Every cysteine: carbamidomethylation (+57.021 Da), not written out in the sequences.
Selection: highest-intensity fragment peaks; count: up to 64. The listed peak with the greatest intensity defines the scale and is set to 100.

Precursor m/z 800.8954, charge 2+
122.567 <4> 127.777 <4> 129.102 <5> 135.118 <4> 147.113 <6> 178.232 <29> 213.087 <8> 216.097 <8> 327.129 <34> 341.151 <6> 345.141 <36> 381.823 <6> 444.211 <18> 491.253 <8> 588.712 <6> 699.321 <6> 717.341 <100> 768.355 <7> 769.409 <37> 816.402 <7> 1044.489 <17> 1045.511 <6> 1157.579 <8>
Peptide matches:
#1 [Carbamyl]-ATEVINNVPENTEK, probability 85%
Chemical formula: C66H109N19O27
Calculated monoisotopic mass: 1599.7740 Da
Precursor error: +1.4 ppm
Interpreted peaks:
y1-H2O 129.102
y1 147.113
b2 216.097
b3-H2O 327.129
b3 345.141
b4 444.211
y4 491.253
y6-H2O 699.321
y6 717.341
b7-NH3 768.355
y7 816.402
y9 1044.489
y10 1157.579

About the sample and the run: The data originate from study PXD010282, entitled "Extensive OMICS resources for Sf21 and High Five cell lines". The study covers Spodoptera frugiperda and Trichoplusia ni. Enzyme: trypsin. Peaks come from MaxQuant's processed lists, in which most multiply charged fragments are given as 1+.